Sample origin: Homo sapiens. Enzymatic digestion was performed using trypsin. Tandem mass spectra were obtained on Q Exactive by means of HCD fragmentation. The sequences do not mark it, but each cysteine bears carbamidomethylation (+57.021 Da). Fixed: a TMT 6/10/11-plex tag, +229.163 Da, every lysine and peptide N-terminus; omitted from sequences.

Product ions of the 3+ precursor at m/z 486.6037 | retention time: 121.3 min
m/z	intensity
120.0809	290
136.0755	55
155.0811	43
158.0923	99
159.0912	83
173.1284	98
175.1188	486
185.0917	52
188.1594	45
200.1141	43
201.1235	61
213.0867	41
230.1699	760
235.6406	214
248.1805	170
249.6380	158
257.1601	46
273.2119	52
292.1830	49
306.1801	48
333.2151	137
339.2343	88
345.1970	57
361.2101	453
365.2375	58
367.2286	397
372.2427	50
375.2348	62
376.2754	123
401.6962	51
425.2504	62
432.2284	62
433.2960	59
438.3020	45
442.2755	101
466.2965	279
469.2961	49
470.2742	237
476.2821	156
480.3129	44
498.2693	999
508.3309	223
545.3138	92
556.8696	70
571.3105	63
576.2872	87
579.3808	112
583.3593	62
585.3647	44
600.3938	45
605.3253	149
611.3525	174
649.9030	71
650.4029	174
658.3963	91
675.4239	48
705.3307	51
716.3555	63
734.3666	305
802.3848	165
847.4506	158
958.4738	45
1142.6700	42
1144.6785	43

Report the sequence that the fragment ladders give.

Since the precursor at m/z 486.6037 has charge 3+, its neutral mass is 1456.789 Da.

y series, read from the C-terminus, beginning at water plus a proton (19.018):
y1 175.1188: +156.1010 = R
y3 375.2348: +200.1160 = a gap consistent with L/I + S, or T + V
y4 476.2821: +101.0473 = T
y5 605.3253: +129.0432 = E
y6 734.3666: +129.0413 = E
y7 847.4506: +113.0840 = L/I
Delta (MH+ - last y): 610.35 = an unresolved gap

The b-ion series, read from the N-terminus, with a start of 1.007 (one proton):
b1 361.2101: +360.2028 = M with the terminal +229.16
b2 498.2693: +137.0592 = H
b3 611.3525: +113.0832 = L/I

Combined: MHLLEET<gap 200.1160>R. These steps give only the mass of each gap. L is written for L/I.

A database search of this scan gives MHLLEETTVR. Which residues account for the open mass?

- TV: calculated 200.116, observed 200.1160
Its calculated mass is 1456.791 Da, and the precursor gives 1456.789.

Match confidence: 99%
What each peak is:
y1: 175.1188
y3: 375.2348
y4: 476.2821
y5: 605.3253
y6: 734.3666
y7: 847.4506
b1: 361.2101
b2: 498.2693
b2++: 249.6380
b3: 611.3525
b3++: 306.1801
y1-NH3: 158.0923
y2-NH3: 257.1601
y6-H2O: 716.3555
a1: 333.2151
a2: 470.2742
a3: 583.3593
int TV-CO: 173.1284
int TV: 201.1235
intact tag: 230.1699